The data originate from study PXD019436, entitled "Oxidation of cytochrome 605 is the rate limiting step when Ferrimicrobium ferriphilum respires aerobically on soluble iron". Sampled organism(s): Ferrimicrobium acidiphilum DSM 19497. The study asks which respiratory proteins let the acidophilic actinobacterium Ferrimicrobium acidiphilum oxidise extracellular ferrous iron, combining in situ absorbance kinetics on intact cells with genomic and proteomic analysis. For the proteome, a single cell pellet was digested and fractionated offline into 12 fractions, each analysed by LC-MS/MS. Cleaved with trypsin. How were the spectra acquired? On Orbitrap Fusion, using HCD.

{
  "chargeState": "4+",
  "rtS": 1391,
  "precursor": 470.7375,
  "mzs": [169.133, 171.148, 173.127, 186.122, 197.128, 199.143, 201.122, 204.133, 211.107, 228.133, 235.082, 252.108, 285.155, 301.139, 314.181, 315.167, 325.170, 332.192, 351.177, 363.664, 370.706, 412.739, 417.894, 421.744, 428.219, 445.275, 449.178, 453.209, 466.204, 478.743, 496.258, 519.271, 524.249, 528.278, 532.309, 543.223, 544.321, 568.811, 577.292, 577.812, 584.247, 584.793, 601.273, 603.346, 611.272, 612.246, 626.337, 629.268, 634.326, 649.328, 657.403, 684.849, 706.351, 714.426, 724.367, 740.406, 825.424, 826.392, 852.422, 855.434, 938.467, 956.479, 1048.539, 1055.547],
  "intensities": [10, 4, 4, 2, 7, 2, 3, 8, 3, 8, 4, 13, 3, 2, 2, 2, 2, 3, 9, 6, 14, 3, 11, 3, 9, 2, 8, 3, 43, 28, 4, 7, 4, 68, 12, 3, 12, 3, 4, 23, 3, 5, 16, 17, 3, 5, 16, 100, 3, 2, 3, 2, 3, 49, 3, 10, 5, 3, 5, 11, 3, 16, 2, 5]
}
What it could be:
* NHVDYPVVTDHASLQGK	confident, 99%
Theoretical neutral mass: 1878.9224 Da
Protein's organism: Ferrimicrobium acidiphilum
Labelled peaks:
int PV-CO: 169.133
int VV-CO: 171.148
int VT-CO: 173.127
y2-H2O: 186.122
int PV: 197.128
int VV: 199.143
int VT: 201.122
y2: 204.133
b2-NH3: 235.082
b2: 252.108
y3-H2O: 314.181
y3-NH3: 315.167
y3: 332.192
b3: 351.177
b6^2+: 363.664
y7^2+: 370.706
y12^3+: 417.894
y8^2+: 428.219
y4: 445.275
b4-NH3: 449.178
int VTDH: 453.209
b4: 466.204
y9^2+: 478.743
y10-H2O^2+: 519.271
y10^2+: 528.278
y5: 532.309
y11-H2O^2+: 568.811
y11^2+: 577.812
a5: 601.273
y6: 603.346
b5-NH3: 612.246
y12^2+: 626.337
b5: 629.268
int PVVTDH: 649.328
y7: 740.406
y8: 855.434
y9-H2O: 938.467
y9: 956.479
y10: 1055.547
Probable second peptide in the scan: VQGLGAIQR, charge 2, m/z 471.28; its peaks: b2 228.133, b3 285.155, y5 544.321, y6 657.403, y7 714.426